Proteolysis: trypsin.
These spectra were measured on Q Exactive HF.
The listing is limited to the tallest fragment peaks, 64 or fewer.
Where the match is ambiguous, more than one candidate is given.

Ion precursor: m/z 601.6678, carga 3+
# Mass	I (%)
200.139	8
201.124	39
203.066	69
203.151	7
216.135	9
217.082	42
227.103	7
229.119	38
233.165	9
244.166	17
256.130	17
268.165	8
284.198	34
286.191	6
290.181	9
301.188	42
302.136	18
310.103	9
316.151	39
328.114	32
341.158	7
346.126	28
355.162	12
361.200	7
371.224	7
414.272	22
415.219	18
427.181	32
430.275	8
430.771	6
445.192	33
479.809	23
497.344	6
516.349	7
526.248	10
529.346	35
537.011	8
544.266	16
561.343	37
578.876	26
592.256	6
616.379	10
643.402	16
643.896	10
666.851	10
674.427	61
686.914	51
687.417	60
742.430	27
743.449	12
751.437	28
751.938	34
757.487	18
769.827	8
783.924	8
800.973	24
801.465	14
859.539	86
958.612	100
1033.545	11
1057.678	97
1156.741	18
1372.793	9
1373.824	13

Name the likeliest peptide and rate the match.
SDVESEVVVK[+57.0215]IFLGPK
Confidence: 90%

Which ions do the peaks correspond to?
| m/z | ion |
|---|---|
| 244.166 | y2 |
| 301.188 | y3 |
| 414.272 | y4 |
| 561.343 | y5 |
| 674.427 | y6 |
| 859.539 | y7 |
| 430.275 | y7++ |
| 958.612 | y8 |
| 479.809 | y8++ |
| 1057.678 | y9 |
| 529.346 | y9++ |
| 1156.741 | y10 |
| 578.876 | y10++ |
| 643.402 | y11++ |
| 686.914 | y12++ |
| 751.437 | y13++ |
| 800.973 | y14++ |
| 203.066 | b2 |
| 302.136 | b3 |
| 742.430 | y13-H2O++ |
| 201.124 | internal-VE-CO |
| 217.082 | internal-ES |
| 229.119 | internal-VE |
| 268.165 | internal-LGP |
| 316.151 | internal-VES |
| 328.114 | internal-ESE-H2O |
| 346.126 | internal-ESE |
| 415.219 | internal-SEVV |
| 445.192 | internal-VESE |
| 497.344 | internal-VVK[+57.0215]I |
| 687.417 | y12++ isotope |
| 751.938 | y13++ isotope |

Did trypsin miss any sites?
No missed cleavages.

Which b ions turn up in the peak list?
b2 and b3.

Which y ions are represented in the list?
y2, y3, y4, y5, y6, y7, y8, y9, y10, y11, y12, y13 and y14.

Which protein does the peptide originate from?
Arylphorin (LOC113516268, Q24995), residues 520 to 535.